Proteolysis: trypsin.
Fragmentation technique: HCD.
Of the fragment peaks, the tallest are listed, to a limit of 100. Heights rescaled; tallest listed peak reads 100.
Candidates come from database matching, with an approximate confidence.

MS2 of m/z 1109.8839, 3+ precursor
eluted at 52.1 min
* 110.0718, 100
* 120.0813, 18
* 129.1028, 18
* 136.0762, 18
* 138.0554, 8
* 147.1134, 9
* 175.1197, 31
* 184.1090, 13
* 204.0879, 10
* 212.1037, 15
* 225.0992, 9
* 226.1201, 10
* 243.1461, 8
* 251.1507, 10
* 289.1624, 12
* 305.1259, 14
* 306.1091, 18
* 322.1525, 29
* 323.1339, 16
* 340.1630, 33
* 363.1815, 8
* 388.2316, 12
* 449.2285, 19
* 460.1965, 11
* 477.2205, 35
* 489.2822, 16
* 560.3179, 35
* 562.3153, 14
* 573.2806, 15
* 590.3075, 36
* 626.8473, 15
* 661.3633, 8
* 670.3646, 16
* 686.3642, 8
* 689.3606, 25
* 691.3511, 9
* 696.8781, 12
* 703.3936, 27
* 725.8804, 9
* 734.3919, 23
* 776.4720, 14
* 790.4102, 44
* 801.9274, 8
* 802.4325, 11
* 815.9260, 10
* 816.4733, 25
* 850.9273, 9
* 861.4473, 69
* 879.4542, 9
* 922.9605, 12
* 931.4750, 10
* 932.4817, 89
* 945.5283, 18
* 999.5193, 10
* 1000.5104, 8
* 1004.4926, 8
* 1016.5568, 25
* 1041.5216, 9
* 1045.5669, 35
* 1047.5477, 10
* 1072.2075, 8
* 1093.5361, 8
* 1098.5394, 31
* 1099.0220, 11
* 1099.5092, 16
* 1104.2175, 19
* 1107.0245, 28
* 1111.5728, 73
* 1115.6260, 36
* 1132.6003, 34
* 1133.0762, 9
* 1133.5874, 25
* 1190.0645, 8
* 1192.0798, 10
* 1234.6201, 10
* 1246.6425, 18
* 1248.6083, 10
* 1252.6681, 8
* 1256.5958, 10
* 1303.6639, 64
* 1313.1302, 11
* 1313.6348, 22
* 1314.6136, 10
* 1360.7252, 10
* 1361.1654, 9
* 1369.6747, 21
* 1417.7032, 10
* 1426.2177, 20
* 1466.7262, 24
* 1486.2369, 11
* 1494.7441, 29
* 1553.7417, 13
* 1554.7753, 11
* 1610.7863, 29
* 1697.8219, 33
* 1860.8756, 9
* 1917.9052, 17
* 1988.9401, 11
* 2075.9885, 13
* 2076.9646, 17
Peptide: NPQHLLLEAVHSAGYSGSYGNSLAATEATVNR
Confidence: firm
Mods: none; Elemental formula: C143H223N43O49; Calculated mass: 3326.6280 Da; Explained intensity: 80%; Residues the ladder does not order: N1-P2
Annotated peaks:
- y1, 175.1197
- y2, 289.1624
- y3, 388.2316
- y4, 489.2822
- y5, 560.3179
- y6, 689.3606
- y7, 790.4102
- y8, 861.4473
- y9, 932.4817
- y10, 1045.5669
- y11, 1132.6003
- y12, 1246.6425
- y13, 1303.6639
- y14, 1466.7262
- y15, 1553.7417
- y16, 1610.7863
- y17, 1697.8219
- y18, 1860.8756
- y19, 1917.9052
- y20, 1988.9401
- y21, 2075.9885
- y22^2, 1107.0245
- y24^2, 1192.0798
- y25^2, 1256.5958
- y26^2, 1313.1302
- y27^2, 1369.6747
- y28^2, 1426.2177
- y29^2, 1494.7441
- b2, 212.1037
- b3, 340.1630
- b4, 477.2205
- b5, 590.3075
- b6, 703.3936
- b7, 816.4733
- b8, 945.5283
- b9, 1016.5568
- b10, 1115.6260
- b11, 1252.6681
- b11^2, 626.8473
- b12^2, 670.3646
- b14^2, 734.3919
- b15^2, 815.9260
- b18^2, 931.4750
- b20^2, 1041.5216
- b21^2, 1098.5394
- y27-17^2, 1361.1654
- y28-17^2, 1417.7032
- y29-17^2, 1486.2369
- b3-18, 322.1525
- b3-17, 323.1339
- b4-17, 460.1965
- b5-17, 573.2806
- b6-17, 686.3642
- b9-17, 999.5193
- b12-18^2, 661.3633
- b13-18^2, 696.8781
- b14-17^2, 725.8804
- b16-17^2, 850.9273
- b18-17^2, 922.9605
- b19-17^2, 1004.4926
- b23-17^2, 1190.0645
- a2, 184.1090
- a4, 449.2285
- a5, 562.3153
- precursor-17^3, 1104.2175
- int. HS, 225.0992
- int. PQ, 226.1201
- int. HL, 251.1507
- int. PQH, 363.1815
- imm(H), 110.0718
- imm(Y), 136.0762
- y26^2 M+1, 1313.6348